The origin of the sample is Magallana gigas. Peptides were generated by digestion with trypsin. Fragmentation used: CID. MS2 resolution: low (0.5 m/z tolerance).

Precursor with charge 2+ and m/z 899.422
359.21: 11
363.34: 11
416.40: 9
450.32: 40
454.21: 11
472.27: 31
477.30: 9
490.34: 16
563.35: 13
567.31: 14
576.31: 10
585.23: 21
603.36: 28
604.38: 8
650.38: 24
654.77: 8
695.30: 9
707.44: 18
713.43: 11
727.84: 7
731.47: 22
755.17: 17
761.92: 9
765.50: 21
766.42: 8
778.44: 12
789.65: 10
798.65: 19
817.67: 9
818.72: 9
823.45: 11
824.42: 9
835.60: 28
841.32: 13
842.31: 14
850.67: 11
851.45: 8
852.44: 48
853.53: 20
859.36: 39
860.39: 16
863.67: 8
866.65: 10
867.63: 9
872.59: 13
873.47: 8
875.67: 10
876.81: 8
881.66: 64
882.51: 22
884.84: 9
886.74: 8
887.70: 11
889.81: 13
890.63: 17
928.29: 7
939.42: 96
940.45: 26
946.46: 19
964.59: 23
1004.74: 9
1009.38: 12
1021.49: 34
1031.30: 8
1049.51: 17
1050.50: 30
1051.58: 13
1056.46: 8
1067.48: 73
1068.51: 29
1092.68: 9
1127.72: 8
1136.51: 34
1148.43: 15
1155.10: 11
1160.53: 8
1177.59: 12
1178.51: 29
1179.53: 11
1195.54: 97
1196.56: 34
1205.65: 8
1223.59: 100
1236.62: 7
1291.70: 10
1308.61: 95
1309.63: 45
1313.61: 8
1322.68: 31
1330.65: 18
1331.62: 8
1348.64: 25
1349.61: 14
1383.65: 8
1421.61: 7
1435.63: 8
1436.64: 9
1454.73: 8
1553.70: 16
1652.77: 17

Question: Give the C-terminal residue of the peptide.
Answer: Lysine [K].

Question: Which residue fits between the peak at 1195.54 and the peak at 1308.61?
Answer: The gap amounts to 113.07; the matching residue is leucine or isoleucine (L/I) at residue mass 113.08.

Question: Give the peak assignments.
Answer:
363.34  y3
450.32  y4
563.35  y5
650.38  y6
765.50  y7
852.44  y8
939.42  y9
1067.48  y10
1195.54  y11
1308.61  y12
654.77  y12 2+
1421.61  y13
490.34  b5
603.36  b6
731.47  b7
859.36  b8
946.46  b9
1148.43  b11
1348.64  b13
1435.63  b14
1049.51  y10-H2O
1050.50  y10-NH3
1177.59  y11-H2O
1178.51  y11-NH3
359.21  b4-H2O
472.27  b5-H2O
585.23  b6-H2O
713.43  b7-H2O
841.32  b8-H2O
1330.65  b13-H2O
842.31  b8-NH3 or y16 2+
890.63  precursor-H2O 2+
604.38  b6 iso1
766.42  y7 iso1
853.53  y8 iso1
860.39  b8 iso1
940.45  y9 iso1
1051.58  y10-NH3 iso1
1068.51  y10 iso1
1179.53  y11-NH3 iso1
1196.56  y11 iso1
1309.63  y12 iso1
1349.61  b13 iso1
1436.64  b14 iso1

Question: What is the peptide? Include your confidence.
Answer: {"DSSSILQQSSDSLSTDK": "high"}

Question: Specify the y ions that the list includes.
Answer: y3, y4, y5, y6, y7, y8, y9, y10, y11, y12 and y13.

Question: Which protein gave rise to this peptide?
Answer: Vitellogenin (vg, Q8IU34), residues 332 to 348.

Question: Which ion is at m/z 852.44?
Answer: The ion at m/z 852.44 is y8, corresponding to the last 8 residues (SDSLSTDK), charge 1+.

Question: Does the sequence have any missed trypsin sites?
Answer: No missed cleavages.